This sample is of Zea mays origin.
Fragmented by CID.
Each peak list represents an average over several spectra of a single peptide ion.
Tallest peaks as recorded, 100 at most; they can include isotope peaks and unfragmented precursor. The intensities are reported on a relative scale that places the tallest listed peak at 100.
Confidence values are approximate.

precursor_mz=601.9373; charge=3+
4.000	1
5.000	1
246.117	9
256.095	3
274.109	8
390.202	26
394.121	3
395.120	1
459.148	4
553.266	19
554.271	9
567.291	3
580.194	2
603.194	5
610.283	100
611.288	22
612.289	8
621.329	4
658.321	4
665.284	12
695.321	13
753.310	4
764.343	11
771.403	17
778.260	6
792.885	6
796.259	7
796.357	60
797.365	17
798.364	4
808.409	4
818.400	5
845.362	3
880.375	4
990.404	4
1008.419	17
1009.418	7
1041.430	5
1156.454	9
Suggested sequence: VISWYDN(+0.98)EWGYSQR
Reliability: good, 90%
Calculated monoisotopic mass: 1802.7900 Da | Intensity explained: 74% | Backbone bonds with an ion: 5 of 13 | Source protein: Glyceraldehyde-3-phosphate dehydrogenase A, chloroplastic (GAPA, P09315) | Order not fixed by the main ion series: V1-D6, N7-E8, S12-R14
Annotation: 390.202 y3, 553.266 y4, 610.283 y5, 796.357 y6, 764.343 b6, 1008.419 b8, 990.404 b8-H2O, 246.117 int SW-CO, 274.109 int SW, 394.121 int YDN(+0.98), 580.194 int WYDN(+0.98), 395.120 int YDN(+0.98) isotope, 554.271 y4 isotope, 611.288 y5 isotope, 612.289 y5 2nd isotope, 797.365 y6 isotope, 798.364 y6 2nd isotope, 1009.418 b8 isotope